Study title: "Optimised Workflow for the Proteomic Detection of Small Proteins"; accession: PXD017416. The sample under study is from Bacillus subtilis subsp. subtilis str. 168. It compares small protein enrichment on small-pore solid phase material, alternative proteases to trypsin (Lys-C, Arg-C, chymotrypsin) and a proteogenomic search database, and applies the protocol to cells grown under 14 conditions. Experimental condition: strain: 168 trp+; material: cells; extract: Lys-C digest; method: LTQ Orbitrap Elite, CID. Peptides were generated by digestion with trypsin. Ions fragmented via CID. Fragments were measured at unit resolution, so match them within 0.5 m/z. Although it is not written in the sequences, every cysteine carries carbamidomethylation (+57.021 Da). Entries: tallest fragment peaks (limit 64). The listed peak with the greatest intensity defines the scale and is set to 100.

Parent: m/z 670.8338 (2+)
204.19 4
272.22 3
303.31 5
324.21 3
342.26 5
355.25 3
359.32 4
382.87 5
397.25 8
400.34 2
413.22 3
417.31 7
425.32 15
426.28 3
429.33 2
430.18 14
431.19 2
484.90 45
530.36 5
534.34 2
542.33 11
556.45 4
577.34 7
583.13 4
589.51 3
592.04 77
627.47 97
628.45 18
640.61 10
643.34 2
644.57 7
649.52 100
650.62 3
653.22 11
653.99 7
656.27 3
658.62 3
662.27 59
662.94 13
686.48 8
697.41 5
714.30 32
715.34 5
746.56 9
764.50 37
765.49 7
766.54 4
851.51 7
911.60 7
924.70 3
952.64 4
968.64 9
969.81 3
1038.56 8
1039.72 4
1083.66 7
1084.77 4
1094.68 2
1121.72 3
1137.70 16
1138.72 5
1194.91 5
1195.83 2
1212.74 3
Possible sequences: {"[Carbamyl]-DVDGFHPLNVGK": "strong, 85%"}
Error: +0.7 ppm; Explained intensity: 68%; Protein match: Bifunctional protein FolD (folD, P54382); Precursor neutral mass: 1339.653 Da; Order not shown by the fragments: G11-K12
Fragment assignments:
204.19 4 y2
272.22 3 unassigned
303.31 5 y3
324.21 3 unassigned
342.26 5 unassigned
355.25 3 b3-H2O
359.32 4 unassigned
382.87 5 y7 2+
397.25 8 b7-H2O 2+
400.34 2 y4-NH3
413.22 3 unassigned
417.31 7 y4
425.32 15 unassigned
426.28 3 unassigned
429.33 2 unassigned
430.18 14 b4
431.19 2 b4 13C
484.90 45 y9 2+
530.36 5 y5
534.34 2 unassigned
542.33 11 y10 2+
556.45 4 unassigned
577.34 7 b5
583.13 4 unassigned
589.51 3 unassigned
592.04 77 y11 2+
627.47 97 y6
628.45 18 y6 13C
640.61 10 unassigned
643.34 2 unassigned
644.57 7 unassigned
649.52 100 unassigned
650.62 3 unassigned
653.22 11 unassigned
653.99 7 unassigned
656.27 3 unassigned
658.62 3 unassigned
662.27 59 prec-H2O 2+
662.94 13 unassigned
686.48 8 a6
697.41 5 unassigned
714.30 32 b6
715.34 5 b6 13C
746.56 9 y7-H2O
764.50 37 y7
765.49 7 y7 13C
766.54 4 unassigned
851.51 7 unassigned
911.60 7 y8
924.70 3 unassigned
952.64 4 unassigned
968.64 9 y9
969.81 3 y9 13C
1038.56 8 b9
1039.72 4 b9 13C
1083.66 7 y10
1084.77 4 y10 13C
1094.68 2 unassigned
1121.72 3 unassigned
1137.70 16 b10
1138.72 5 b10 13C
1194.91 5 unassigned
1195.83 2 unassigned
1212.74 3 unassigned